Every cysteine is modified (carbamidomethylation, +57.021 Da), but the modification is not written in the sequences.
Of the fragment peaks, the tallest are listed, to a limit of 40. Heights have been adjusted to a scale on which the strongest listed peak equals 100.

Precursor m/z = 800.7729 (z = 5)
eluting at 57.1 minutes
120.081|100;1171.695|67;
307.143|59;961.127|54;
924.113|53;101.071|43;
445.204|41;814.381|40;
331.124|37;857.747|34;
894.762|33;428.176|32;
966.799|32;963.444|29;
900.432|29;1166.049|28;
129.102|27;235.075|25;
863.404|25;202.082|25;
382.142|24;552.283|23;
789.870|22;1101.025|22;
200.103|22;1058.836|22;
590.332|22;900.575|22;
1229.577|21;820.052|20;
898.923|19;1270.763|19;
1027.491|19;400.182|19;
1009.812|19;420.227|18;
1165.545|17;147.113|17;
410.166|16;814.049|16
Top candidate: GSSNVFSM(ox)FEQAQIQEFKEAFSCIDQNRDGIICK
Probability correct: 0.99
PTMs: oxidation on M8 | Calculated mass: 3998.8237 Da | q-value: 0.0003 | From protein: Myosin regulatory light chain 2, atrial isoform (MYL7, Q01449) | Species: Homo sapiens | Neutral mass: 3998.828 Da | Order taken from the database: G1-V5, F6-M8, S22-D25, Q26-D29, G30-I31
Annotated peaks:
120.08,imm(F)
307.14,y2
924.11,y23(3+)
101.07,imm(Q)
445.20,b5
857.75,y21(3+)
428.18,b5-NH3
966.80,y24(3+)
963.44,y16(2+)
900.43,y22(3+)
1166.05,y19(2+) iso1
129.10,y1-H2O
235.08,int(SM(ox))
863.40,y14(2+)
202.08,int(SN)
382.14,int(FSM(ox))
552.28,y9(2+)
789.87,y13(2+)
1101.03,y18(2+)
200.10,int(QA)
1058.84,y26(3+)
590.33,y5
1229.58,y20(2+)
820.05,y20(3+)
898.92,y15(2+)
1027.49,y17(2+)
1009.81,y25(3+)
420.23,y3
1165.55,y19(2+)
147.11,y1

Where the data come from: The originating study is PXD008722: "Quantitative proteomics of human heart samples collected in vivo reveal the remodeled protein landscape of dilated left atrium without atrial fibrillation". organism=Homo sapiens. The sample: material: right atrium biopsy; clinical group: mitral valve regurgitation; fraction: 4. Cleaved with trypsin. Fragmentation was carried out by HCD, with Q Exactive as the instrument.